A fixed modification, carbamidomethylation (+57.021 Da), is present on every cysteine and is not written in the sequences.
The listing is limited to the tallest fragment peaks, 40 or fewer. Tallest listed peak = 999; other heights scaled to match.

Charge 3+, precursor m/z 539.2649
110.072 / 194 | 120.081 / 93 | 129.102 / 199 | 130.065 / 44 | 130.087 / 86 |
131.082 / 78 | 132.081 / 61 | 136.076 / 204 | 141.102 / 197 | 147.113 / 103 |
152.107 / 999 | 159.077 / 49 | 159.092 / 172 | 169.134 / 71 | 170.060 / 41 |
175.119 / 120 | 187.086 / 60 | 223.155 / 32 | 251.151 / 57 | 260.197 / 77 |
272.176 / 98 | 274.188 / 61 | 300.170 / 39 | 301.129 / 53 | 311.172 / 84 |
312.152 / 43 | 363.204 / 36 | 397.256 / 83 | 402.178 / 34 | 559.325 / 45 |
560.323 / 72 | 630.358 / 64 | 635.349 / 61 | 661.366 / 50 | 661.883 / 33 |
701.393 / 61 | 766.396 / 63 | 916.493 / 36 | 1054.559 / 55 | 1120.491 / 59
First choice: LWK(+68.03)DDDNTYHLK
Reliability: 0.98
Precursor mass error: +3.1 ppm; Share of listed intensity explained: 36%; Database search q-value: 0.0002; Measured neutral mass: 1614.773 Da
Fragment annotation: {"136.076": "imm(Y)", "129.102": "y1-H2O", "110.072": "imm(H)", "159.092": "imm(W)", "147.113": "y1", "272.176": "a2", "130.087": "y1-NH3", "397.256": "y3", "260.197": "y2", "560.323": "y4", "1120.491": "y9", "661.366": "y5", "300.170": "b2", "402.178": "int TYH"}

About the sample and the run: Organism: Escherichia coli. Conditions of this sample: material: whole-cell protein; genotype: wild type; extract: crotonyl-lysine peptide enrichment. The sample was digested using trypsin. Acquisition details: instrument Q Exactive, fragmentation HCD.